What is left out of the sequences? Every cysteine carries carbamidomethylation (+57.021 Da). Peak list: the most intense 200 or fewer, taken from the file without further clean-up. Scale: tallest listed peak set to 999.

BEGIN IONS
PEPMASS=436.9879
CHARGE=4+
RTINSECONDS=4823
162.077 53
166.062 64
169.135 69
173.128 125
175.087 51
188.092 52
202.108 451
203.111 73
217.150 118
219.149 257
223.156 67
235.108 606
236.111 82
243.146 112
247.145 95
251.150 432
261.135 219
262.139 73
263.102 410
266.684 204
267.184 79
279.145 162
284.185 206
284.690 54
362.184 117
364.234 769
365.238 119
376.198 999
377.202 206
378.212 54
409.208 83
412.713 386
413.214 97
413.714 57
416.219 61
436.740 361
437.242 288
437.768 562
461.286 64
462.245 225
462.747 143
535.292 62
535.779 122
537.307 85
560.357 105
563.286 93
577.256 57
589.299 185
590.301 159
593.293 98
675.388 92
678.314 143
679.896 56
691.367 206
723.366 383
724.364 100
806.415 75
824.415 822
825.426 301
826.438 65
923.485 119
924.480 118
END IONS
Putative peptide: IHLPVDFVTGEKFDK, confident, 99%
PTMs: none
Explained intensity: 50%
From protein: Phosphoglycerate kinase (RvY_17552-1, A0A1D1W2I0)
Residues: 418-432
Taxon: Ramazzottius varieornatus
Neutral mass: 1743.922 Da
Marked peaks:
409.208  y3
537.307  y4
723.366  y6
362.184  y6(2+)
824.415  y7
412.713  y7(2+)
923.485  y8
462.245  y8(2+)
535.779  y9(2+)
593.293  y10(2+)
251.150  b2
364.234  b3
461.286  b4
560.357  b5
675.388  b6
223.156  a2
219.149  internal-FV-28
235.108  internal-DF-28
247.145  internal-FV
263.102  internal-DF
236.111  internal-DF-28 iso1
365.238  b3 iso1
413.214  y7(2+) iso1
413.714  y7(2+) iso2
462.747  y8(2+) iso1
724.364  y6 iso1
924.480  y8 iso1

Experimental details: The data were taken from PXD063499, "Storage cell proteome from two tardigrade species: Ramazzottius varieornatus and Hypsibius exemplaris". The study's record names Ramazzottius varieornatus and Hypsibius exemplaris. Sample conditions: material: storage cells; treatment: starved 48 h. Enzyme used for proteolysis: trypsin. Mass spectrometer: Orbitrap Exploris 480. Fragmentation method: HCD.